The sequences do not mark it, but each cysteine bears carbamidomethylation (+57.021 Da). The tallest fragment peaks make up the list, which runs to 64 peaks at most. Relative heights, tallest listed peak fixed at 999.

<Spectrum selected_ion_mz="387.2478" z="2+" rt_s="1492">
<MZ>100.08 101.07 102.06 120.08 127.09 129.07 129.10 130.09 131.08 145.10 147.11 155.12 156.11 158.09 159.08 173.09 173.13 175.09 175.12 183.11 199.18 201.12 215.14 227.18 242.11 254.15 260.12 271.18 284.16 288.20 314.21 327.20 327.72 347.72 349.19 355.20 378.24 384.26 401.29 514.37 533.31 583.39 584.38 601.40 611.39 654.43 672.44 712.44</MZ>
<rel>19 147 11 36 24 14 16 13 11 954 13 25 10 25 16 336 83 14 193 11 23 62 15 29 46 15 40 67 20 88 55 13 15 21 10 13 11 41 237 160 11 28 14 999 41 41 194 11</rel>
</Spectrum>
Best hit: TASLLLR (99%)
PTMs: none
Error: +0.5 ppm
Bonds covered: 6 of 6
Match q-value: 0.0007
Cleavage: one end was not made by the enzyme
Residues whose order the peaks leave open: none
Fragment annotation:
y1 175.12
y2 288.20
y3 401.29
y4 514.37
y5 601.40
y6 672.44
b2 173.09
b3 260.12
y1-NH3 158.09
y2-NH3 271.18
y3-NH3 384.26
y5-H2O 583.39
y5-NH3 584.38
y6-H2O 654.43
y6-H2O^2+ 327.72
b3-H2O 242.11
b4-H2O 355.20
a2 145.10
precursor-H2O^2+ 378.24
internal AS-CO 131.08
internal AS 159.08
internal SL-CO 173.13
internal SL-H2O 183.11
internal LL-CO 199.18
internal SL 201.12
internal LL 227.18
internal SLL 314.21

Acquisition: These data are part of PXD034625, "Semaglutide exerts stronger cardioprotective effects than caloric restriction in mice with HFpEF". The specimen is from Mus musculus. Experimental condition: material: blood plasma. Protease used: trypsin. Fragmentation: HCD.